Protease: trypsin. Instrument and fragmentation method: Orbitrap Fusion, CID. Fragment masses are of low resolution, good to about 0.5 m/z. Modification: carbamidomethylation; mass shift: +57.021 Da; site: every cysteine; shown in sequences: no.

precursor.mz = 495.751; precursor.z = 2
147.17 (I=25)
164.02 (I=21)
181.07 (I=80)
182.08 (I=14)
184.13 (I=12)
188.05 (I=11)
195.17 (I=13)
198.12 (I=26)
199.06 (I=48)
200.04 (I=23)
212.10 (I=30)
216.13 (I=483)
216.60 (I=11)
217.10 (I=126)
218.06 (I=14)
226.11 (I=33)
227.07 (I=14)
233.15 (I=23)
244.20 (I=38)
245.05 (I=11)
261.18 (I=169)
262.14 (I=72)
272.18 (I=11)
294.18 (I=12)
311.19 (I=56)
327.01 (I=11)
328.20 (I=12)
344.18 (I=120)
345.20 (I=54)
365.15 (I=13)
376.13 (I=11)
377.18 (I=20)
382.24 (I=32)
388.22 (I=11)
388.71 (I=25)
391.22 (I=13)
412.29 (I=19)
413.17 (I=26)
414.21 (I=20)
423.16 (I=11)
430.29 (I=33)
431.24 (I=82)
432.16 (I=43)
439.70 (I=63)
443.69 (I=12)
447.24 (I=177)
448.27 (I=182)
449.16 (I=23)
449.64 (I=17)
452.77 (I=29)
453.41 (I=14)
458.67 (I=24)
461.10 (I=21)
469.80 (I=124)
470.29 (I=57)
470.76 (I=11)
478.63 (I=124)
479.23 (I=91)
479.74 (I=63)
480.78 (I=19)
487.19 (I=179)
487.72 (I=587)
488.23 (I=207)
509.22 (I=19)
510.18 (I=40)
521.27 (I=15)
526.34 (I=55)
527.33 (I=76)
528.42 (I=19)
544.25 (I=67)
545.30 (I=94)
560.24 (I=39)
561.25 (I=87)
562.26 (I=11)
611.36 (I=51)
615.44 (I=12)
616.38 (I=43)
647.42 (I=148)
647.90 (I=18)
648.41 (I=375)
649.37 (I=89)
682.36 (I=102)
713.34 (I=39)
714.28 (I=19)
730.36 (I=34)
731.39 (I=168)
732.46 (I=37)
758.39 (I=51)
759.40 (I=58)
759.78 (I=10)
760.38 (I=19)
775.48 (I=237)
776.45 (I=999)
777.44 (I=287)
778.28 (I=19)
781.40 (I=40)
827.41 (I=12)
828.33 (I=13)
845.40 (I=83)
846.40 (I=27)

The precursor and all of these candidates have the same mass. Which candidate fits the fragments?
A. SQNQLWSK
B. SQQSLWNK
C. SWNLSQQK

Answer: B
Ion matches (b and y): 5 for A, 12 for B and 2 for C.

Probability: 0.99
Annotation:
- 147.17: y1
- 261.18: y2
- 447.24: y3
- 647.42: y5
- 775.48: y6
- 216.13: b2
- 344.18: b3
- 431.24: b4
- 544.25: b5
- 730.36: b6
- 244.20: y2-NH3
- 430.29: y3-NH3
- 758.39: y6-NH3
- 198.12: b2-H2O
- 199.06: b2-NH3
- 413.17: b4-H2O
- 526.34: b5-H2O
- 527.33: b5-NH3
- 713.34: b6-NH3
- 487.72: parent-NH3^2
- 528.42: b5-NH3 13C
- 714.28: b6-NH3 13C